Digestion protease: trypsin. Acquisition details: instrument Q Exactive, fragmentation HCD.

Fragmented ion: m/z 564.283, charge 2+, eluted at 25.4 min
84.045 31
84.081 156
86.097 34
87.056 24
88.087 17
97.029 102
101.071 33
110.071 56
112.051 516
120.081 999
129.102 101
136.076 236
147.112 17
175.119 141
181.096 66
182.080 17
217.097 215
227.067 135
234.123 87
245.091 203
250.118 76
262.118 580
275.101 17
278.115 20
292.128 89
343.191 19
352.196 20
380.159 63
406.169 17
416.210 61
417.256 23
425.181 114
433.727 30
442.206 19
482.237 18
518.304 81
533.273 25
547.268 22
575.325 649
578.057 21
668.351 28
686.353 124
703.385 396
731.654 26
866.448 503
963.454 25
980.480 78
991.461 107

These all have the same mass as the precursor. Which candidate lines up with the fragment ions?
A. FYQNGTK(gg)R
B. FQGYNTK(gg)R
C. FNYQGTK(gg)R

C, FNYQGTK(gg)R.

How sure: firm
Peak identities:
84.045 → Imm-Q-NH3
87.056 → Imm-N
101.071 → Imm-Q
120.081 → Imm-F
136.076 → Imm-Y
175.119 → y1
234.123 → a2
245.091 → b2-NH3
250.118 → internal-NY-CO
262.118 → b2
278.115 → internal-NY
292.128 → internal-YQ
343.191 → y5-H2O(2+)
352.196 → y5(2+)
406.169 → internal-NYQ
417.256 → y2
425.181 → b3
433.727 → y6(2+)
482.237 → y7-NH3(2+)
518.304 → y3
575.325 → y4
686.353 → y5-NH3
703.385 → y5
866.448 → y6
963.454 → y7-NH3
980.480 → y7